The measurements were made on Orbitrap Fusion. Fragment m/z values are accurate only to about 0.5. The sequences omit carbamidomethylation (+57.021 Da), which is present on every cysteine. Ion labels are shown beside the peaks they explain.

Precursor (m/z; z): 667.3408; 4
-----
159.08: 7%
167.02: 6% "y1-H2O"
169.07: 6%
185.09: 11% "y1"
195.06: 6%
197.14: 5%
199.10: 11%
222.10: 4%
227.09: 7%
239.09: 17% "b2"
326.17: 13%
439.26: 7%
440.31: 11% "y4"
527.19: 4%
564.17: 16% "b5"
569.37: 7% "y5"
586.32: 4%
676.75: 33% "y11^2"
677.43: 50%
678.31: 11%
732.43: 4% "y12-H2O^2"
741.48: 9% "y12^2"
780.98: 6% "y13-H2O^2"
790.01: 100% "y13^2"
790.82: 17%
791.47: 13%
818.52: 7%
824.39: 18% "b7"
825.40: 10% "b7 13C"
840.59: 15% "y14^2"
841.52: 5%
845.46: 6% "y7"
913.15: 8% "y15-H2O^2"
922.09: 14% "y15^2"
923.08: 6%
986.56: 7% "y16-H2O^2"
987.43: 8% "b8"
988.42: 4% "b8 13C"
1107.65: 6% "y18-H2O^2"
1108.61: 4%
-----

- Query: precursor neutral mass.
  2665.334 Da, obtained as 4 × (m/z − 1.00728).

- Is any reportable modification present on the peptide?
  Yes, as follows: a heavy SILAC label on R14 and a heavy SILAC label on R22.

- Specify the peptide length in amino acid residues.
  It has 22 residues.

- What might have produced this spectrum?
  THPVEIFYTPEPER(+10.01)DYLEAAIR(+10.01)
Confidence: 0.99
Other candidates: none close

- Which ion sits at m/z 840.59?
  That peak, m/z 840.59, is y14^2: the last 14 residues (TPEPERDYLEAAIR), charge 2+.